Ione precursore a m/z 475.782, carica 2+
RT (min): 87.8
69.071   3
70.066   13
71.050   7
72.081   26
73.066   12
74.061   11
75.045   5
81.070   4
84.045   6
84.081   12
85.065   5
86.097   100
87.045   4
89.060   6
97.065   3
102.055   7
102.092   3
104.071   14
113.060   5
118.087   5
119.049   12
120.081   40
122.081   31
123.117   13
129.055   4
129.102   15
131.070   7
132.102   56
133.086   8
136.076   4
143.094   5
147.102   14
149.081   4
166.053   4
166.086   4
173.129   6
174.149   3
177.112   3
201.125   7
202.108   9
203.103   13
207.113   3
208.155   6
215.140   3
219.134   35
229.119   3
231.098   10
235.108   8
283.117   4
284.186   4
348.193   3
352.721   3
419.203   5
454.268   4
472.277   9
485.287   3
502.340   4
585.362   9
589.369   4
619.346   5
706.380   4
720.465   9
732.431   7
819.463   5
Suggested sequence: TEKLIFSL
Match probability: 99%
Elemental formula: C45H75N9O13
Matched intensity: 54%
Cleavages seen: 5 of 7
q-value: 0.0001
Protein match: Plasma membrane ascorbate-dependent reductase CYBRD1 (CYBRD1, Q53TN4)
Protein positions: 179-186
Protein's organism: Homo sapiens
Order not fixed by the main ion series: T1-E2, K3-L4
Assigned peaks:
69.071   3 = unknown
70.066   13 = unknown
71.050   7 = unknown
72.081   26 = unknown
73.066   12 = unknown
74.061   11 = a1
75.045   5 = unknown
81.070   4 = unknown
84.045   6 = Imm-E-H2O
84.081   12 = Imm-K-NH3
85.065   5 = unknown
86.097   100 = Imm-L/I
87.045   4 = unknown
89.060   6 = unknown
97.065   3 = unknown
102.055   7 = Imm-E
102.092   3 = unknown
104.071   14 = unknown
113.060   5 = unknown
118.087   5 = unknown
119.049   12 = unknown
120.081   40 = Imm-F
122.081   31 = unknown
123.117   13 = unknown
129.055   4 = unknown
129.102   15 = unknown
131.070   7 = unknown
132.102   56 = y1
133.086   8 = unknown
136.076   4 = unknown
143.094   5 = unknown
147.102   14 = unknown
149.081   4 = unknown
166.053   4 = unknown
166.086   4 = unknown
173.129   6 = unknown
174.149   3 = unknown
177.112   3 = unknown
201.125   7 = y2-H2O
202.108   9 = unknown
203.103   13 = a2
207.113   3 = internal FS-CO
208.155   6 = unknown
215.140   3 = unknown
219.134   35 = y2
229.119   3 = unknown
231.098   10 = b2
235.108   8 = internal FS
283.117   4 = unknown
284.186   4 = unknown
348.193   3 = y3-H2O
352.721   3 = unknown
419.203   5 = unknown
454.268   4 = b4-H2O
472.277   9 = b4
485.287   3 = unknown
502.340   4 = internal KLIF
585.362   9 = b5
589.369   4 = unknown
619.346   5 = unknown
706.380   4 = unknown
720.465   9 = y6
732.431   7 = b6
819.463   5 = b7

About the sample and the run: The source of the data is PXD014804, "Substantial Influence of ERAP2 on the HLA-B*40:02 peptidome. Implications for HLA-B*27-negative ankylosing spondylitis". Biological source: Homo sapiens. Experimental condition: strain: HMy2.C1R transfected with HLA-B*40:02; material: B lymphoblastoid cells; extract: HLA class I-bound peptides (W6/32 immunoaffinity, acid elution). The peptides were not produced by a protease digestion step. Precursors were fragmented using HCD; instrument: Q Exactive.